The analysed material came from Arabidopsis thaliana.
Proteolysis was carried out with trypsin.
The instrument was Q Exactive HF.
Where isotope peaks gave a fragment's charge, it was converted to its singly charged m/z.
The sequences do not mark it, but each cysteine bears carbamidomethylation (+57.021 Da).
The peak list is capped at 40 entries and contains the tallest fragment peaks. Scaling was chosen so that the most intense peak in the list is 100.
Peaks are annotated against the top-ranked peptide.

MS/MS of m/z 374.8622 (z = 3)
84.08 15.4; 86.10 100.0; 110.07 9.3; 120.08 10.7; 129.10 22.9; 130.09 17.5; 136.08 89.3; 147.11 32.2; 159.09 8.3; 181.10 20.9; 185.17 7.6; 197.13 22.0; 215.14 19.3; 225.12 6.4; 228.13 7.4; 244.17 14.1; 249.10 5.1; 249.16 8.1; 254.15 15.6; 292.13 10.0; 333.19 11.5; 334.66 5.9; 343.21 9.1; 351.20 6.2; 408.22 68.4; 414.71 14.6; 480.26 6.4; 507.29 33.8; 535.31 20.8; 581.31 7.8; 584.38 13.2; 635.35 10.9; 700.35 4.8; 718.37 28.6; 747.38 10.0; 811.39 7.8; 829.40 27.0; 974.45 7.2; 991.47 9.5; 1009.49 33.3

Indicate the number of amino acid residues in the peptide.
It contains 8 residues.

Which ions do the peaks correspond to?
84.08: imm K-NH3
86.10: imm L/I
110.07: imm H
120.08: imm F
129.10: y1-H2O
130.09: y1-NH3
136.08: imm Y
147.11: y1
159.09: imm W
249.16: a2
292.13: YQ internal
333.19: y2
414.71: y6-H2O++
480.26: y3
581.31: y4
718.37: y5
829.40: y6-NH3
1009.49: y7

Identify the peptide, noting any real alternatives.
IYQHTFWK 0.99

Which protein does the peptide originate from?
Pre-mRNA-splicing factor 38 (PRP38, Q8LB54), residues 29 to 36; it is shared, with other genes numbering 1.

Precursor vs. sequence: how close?
That is an error of -0.9 ppm, since the calculated m/z is 374.8625.

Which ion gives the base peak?
m/z 86.10 is identified as imm L/I, representing the immonium ion of leucine or isoleucine.

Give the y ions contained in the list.
y1, y2, y3, y4, y5 and y7.